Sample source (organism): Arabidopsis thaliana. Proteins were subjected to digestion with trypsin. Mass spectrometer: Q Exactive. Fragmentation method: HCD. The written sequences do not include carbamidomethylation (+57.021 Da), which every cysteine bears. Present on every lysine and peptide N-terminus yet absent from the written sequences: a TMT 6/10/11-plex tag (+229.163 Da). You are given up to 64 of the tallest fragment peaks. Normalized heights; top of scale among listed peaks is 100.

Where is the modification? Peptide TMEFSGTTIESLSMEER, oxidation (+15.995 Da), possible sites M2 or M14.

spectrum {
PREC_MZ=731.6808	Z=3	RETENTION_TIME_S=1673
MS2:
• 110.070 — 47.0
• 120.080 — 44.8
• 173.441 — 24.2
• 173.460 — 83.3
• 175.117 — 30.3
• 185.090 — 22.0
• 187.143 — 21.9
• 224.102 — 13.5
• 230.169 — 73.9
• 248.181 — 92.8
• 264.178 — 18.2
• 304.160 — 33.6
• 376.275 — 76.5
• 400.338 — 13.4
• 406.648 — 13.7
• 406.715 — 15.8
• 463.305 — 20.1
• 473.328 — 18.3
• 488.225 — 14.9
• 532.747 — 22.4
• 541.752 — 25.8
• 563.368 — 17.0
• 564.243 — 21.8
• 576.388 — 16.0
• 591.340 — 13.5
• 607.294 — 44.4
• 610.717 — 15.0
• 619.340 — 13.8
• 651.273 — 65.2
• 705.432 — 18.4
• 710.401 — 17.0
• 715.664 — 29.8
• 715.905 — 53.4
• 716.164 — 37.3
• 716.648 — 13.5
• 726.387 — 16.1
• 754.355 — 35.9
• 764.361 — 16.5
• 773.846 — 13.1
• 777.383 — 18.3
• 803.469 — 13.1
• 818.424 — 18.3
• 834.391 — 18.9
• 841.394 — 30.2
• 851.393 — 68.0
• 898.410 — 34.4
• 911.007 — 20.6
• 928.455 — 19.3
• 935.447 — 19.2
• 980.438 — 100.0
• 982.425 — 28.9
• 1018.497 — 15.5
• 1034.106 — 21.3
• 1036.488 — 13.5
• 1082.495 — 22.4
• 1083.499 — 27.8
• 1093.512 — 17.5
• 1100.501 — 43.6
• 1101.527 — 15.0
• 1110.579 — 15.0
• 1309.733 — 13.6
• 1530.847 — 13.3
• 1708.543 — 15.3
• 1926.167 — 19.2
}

Take y5+ at 651.273, y7+ at 851.393 and y8+ at 980.438: this evidence fits M2 and not M14. Position of the modification: M2. Written out: TM(+15.99)EFSGTTIESLSMEER.

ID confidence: 99%
Annotated peaks:
120.080	imm. F
175.117	y1+
230.169	tag ion
304.160	y2+
564.243	y4+
607.294	b3+
651.273	y5+
754.355	b4+
764.361	y6+
841.394	b5+
851.393	y7+
898.410	b6+
980.438	y8+
1082.495	b8-H2O+
1083.499	b8-H2O+ iso1
1093.512	y9+
1100.501	b8+